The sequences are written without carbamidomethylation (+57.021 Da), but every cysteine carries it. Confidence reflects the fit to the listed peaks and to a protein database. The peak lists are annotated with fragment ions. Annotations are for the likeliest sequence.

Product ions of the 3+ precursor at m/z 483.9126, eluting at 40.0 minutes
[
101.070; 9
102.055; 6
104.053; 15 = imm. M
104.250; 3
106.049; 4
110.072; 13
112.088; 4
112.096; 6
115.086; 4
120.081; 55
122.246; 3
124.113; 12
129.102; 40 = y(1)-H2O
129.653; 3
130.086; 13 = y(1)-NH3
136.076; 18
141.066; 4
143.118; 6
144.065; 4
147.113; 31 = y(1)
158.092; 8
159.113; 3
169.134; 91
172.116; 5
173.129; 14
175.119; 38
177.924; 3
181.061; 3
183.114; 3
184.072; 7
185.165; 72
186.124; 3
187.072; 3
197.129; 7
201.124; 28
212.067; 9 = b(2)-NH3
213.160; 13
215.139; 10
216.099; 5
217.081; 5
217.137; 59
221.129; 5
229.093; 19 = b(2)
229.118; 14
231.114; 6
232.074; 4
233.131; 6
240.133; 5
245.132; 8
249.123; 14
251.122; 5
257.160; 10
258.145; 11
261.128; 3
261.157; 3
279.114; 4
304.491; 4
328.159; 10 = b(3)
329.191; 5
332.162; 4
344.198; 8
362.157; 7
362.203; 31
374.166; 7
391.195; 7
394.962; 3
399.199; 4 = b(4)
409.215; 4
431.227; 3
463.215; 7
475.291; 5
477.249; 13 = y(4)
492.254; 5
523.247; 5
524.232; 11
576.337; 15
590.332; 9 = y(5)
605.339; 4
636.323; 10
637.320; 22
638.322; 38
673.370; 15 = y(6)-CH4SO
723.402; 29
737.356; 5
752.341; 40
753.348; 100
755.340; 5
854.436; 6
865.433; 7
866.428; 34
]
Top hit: NNVANSLM(+15.99)IACVK
Match confidence: fairly high, 90%
Could also be: none
PTMs: oxidation on M8
Monoisotopic mass: 1448.7116 Da
Precursor mass error: +3.0 ppm
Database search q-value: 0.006
From protein: Ornithine carbamoyltransferase (argF, S6A930)
Position in protein: 174-186
Order taken from the database: N5-M8, A10-V12

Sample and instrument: Experimental condition: organism: Treponema pedis; material: cell pellet. Protein digestion was performed with trypsin. What were the spectra measured on? Q Exactive.